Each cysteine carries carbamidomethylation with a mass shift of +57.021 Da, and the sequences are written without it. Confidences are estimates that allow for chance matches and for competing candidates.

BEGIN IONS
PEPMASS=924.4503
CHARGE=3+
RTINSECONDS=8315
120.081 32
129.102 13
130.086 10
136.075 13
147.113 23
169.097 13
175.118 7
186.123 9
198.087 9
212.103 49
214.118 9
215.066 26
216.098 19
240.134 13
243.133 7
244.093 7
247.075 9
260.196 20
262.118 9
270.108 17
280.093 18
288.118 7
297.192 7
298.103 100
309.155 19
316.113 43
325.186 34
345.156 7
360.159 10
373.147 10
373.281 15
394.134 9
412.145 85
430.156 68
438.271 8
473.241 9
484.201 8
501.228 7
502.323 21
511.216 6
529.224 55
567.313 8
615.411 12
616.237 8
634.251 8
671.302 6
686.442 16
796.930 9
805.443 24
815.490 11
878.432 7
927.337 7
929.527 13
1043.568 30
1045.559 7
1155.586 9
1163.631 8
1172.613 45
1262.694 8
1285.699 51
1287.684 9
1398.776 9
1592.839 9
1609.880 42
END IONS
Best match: [Formyl]-DATNVGDEGGFAPNILENNEALELLK
Probability: 90%
Elemental formula: C119H187N31O45; Mass error: -0.2 ppm; Bond coverage: 17 of 25; Protein match: Beta-enolase (Eno3, P21550); Protein positions: 203-228; Species: Mus musculus; Order not shown by the fragments: D1-A2, G6-A12, P13-N14
Assigned peaks: Imm-F = 120.08; y1-H2O = 129.10; y1-NH3 = 130.09; y1 = 147.11; int AP = 169.10; int NV-CO = 186.12; int TN-H2O = 198.09; int PN = 212.10; int NV = 214.12; b2 = 215.07; int TN = 216.10; int LE = 243.13; int EN = 244.09; y2 = 260.20; int GGF = 262.12; a3 = 288.12; b3-H2O = 298.10; b3 = 316.11; int PNI = 325.19; y3 = 373.28; b4-H2O = 412.15; b4 = 430.16; int PNIL = 438.27; a5 = 501.23; y4 = 502.32; b5-H2O = 511.22; b5 = 529.22; int PNILE = 567.31; y5 = 615.41; y6 = 686.44; y14-NH3(2+) = 796.93; y14(2+) = 805.44; y7 = 815.49; b10-NH3 = 927.34; y8 = 929.53; y9 = 1043.57; y10-NH3 = 1155.59; y10 = 1172.61; y11 = 1285.70; y12 = 1398.78; y14-NH3 = 1592.84; y14 = 1609.88

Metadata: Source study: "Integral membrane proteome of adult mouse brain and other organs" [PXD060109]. The analysed material came from Mus musculus. Sample details: genotype: wild type; material: skeletal muscle; extract: integral membrane fraction (carbonate-extracted); time: adult. Proteins were cut into peptides with trypsin.